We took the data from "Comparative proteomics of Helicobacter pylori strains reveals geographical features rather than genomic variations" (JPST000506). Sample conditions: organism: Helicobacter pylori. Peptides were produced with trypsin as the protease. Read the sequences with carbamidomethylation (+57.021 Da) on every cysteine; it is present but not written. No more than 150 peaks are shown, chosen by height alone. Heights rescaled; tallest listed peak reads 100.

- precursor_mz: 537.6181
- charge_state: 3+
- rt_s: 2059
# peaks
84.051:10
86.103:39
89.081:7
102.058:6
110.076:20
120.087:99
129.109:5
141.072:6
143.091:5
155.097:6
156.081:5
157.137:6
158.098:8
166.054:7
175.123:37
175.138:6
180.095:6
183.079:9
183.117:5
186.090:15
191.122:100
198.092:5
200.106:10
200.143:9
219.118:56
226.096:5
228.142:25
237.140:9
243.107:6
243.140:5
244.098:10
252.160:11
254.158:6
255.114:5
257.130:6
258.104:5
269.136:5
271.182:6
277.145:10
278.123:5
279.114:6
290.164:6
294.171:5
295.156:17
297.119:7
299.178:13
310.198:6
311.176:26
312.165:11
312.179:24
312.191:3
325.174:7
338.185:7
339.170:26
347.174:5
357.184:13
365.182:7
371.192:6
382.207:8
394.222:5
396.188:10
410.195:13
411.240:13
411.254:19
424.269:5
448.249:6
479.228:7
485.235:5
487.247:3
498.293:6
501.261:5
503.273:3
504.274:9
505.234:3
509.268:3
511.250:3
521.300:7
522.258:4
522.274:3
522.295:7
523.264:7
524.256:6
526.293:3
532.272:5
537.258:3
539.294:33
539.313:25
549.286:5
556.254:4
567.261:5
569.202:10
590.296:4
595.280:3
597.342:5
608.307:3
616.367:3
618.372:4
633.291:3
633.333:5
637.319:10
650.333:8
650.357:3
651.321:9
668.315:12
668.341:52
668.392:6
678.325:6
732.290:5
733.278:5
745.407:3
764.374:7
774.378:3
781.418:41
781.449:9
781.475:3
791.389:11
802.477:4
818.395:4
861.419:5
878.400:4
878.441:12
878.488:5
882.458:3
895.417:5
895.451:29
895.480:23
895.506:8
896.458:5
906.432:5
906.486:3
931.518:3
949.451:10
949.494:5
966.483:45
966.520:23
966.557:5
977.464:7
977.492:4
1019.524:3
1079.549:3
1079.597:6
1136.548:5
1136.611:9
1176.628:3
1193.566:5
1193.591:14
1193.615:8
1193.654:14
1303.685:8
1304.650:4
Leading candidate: AFAQGGLANLEQVHR
How sure: high
Alternatives: -
Monoisotopic mass: 1609.8325 Da; Share of listed intensity explained: 39%; Precursor neutral mass: 1609.832 Da
Peak labels: Imm-E (102.058); y1-NH3 (158.098); y1 (175.123); a2 (191.122); b2 (219.118); int. QGG (243.107); int. AQG (257.130); b3 (290.164); y2-H2O (294.171); y2-NH3 (295.156); int. LAN (299.178); y2 (312.191); int. NLE-H2O (339.170); int. FAQ (347.174); int. NLE (357.184); int. LEQ (371.192); y6-H2O++ (382.207); y3-NH3 (394.222); y3 (411.240); y7++ (448.249); int. NLEQ (485.235); y4-H2O (521.300); y4-NH3 (522.295); b6 (532.272); y4 (539.313); y11++ (597.342); y5-H2O (650.333); y5-NH3 (651.321); y5 (668.341); y6 (781.418); y7-NH3 (878.441); y7 (895.480); y8-NH3 (949.451); y8 (966.520); y9 (1079.597); y10 (1136.611); y11-NH3 (1176.628); y11 (1193.654); y12-H2O (1303.685); y12-NH3 (1304.650)